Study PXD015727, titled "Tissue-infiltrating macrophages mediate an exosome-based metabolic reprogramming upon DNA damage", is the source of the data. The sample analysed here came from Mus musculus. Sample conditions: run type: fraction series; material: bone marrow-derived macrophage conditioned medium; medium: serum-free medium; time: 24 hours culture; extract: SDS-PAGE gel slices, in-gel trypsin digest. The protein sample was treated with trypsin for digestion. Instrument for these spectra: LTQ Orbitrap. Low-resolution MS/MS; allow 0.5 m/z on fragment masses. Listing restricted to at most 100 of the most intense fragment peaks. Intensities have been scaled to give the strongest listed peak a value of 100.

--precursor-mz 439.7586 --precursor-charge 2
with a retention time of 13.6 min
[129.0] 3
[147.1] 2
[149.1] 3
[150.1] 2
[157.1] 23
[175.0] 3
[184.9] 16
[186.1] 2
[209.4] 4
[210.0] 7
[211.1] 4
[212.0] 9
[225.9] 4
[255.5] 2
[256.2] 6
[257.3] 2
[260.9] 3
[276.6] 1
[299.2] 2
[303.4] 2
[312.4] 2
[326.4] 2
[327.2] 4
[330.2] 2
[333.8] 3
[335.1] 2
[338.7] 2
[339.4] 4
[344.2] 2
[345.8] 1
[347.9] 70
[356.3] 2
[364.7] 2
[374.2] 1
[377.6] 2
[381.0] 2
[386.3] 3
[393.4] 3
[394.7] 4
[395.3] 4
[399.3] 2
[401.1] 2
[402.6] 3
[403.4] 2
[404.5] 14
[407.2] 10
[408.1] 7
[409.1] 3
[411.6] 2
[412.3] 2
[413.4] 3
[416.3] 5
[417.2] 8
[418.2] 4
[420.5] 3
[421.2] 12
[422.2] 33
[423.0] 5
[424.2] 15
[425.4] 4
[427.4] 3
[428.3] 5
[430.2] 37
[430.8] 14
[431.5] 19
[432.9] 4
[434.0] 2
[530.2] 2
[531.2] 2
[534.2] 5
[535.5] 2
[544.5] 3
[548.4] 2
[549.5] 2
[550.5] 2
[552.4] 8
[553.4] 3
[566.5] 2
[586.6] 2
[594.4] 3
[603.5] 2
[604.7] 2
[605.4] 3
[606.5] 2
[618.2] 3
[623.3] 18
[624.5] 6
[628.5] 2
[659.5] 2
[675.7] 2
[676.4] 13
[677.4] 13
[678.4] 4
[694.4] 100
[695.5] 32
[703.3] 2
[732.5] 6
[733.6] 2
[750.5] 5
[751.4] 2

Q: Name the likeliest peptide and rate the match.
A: AIAAKYNK (99%)

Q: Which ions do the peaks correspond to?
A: 694.4 [y(6)] | 347.9 [y(6)++] | 695.5 [y(6) M+1] | 157.1 [a(2)] | 623.3 [y(5)] | 424.2 [y(3)] | 404.5 [y(7)++] | 430.8 [prec-H2O++] | 677.4 [y(6)-NH3] | 676.4 [y(6)-H2O] | 407.2 [y(3)-NH3] | 552.4 [y(4)] | 256.2 [b(3)] | 624.5 [y(5) M+1] | 425.4 [y(3) M+1] | 678.4 [y(6)-NH3 M+1] | 327.2 [b(4)] | 553.4 [y(4) M+1] | 147.1 [y(1)]

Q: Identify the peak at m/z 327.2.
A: The signal at m/z 327.2 corresponds to b(4), namely the first 4 residues (AIAA), charge 1+.

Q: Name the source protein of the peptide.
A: Aldo-keto reductase family 1 member B1 (Akr1b1, P45376), residues 236 to 243.